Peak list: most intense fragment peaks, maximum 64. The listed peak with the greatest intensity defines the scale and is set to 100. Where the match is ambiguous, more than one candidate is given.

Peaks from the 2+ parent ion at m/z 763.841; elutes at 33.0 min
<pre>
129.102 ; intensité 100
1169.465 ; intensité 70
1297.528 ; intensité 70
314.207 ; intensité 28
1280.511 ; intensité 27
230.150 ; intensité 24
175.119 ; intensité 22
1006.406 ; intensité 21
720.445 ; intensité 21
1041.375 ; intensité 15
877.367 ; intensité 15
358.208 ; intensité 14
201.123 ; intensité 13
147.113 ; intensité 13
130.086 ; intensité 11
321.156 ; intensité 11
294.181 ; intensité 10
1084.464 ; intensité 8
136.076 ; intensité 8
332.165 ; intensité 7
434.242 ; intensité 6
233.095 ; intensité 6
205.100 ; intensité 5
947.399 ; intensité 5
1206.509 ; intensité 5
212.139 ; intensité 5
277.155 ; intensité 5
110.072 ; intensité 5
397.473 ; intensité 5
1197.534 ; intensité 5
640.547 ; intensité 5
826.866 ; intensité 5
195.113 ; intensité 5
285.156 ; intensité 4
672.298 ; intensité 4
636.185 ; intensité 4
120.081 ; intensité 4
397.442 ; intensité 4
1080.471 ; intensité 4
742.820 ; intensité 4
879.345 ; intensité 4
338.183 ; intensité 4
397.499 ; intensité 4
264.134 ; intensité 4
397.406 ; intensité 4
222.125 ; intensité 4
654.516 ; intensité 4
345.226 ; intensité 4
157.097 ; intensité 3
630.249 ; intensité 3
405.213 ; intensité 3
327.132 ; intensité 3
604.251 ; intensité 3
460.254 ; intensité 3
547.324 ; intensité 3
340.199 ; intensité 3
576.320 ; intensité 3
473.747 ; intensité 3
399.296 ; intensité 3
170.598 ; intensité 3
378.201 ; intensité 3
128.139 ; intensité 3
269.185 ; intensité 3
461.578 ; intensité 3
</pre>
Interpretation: TKQYEIC(cam)C(cam)QFK plus a sodium ion in place of a proton (+21.982 Da), site not determined - 0.90
Source protein: Tegument antigen (A12, P14202)
Protein positions: 110-120
Species: Schistosoma mansoni
Measured neutral mass: 1525.667 Da
Fragment ions:
mz,ion
129.102,y1-H2O
1169.465,y8
1297.528,y9
1280.511,y9-NH3
230.150,b2
1006.406,y7
358.208,b3
147.113,y1
130.086,y1-NH3
294.181,y2
136.076,imm Y
212.139,b2-H2O
277.155,y2-NH3
672.298,b5
120.081,imm F
405.213,y3-NH3
340.199,b3-H2O

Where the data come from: Sample: Schistosoma mansoni. The sample: material: esophageal fragment; time: adult, 45 days after mouse infection. The proteins were cleaved with trypsin.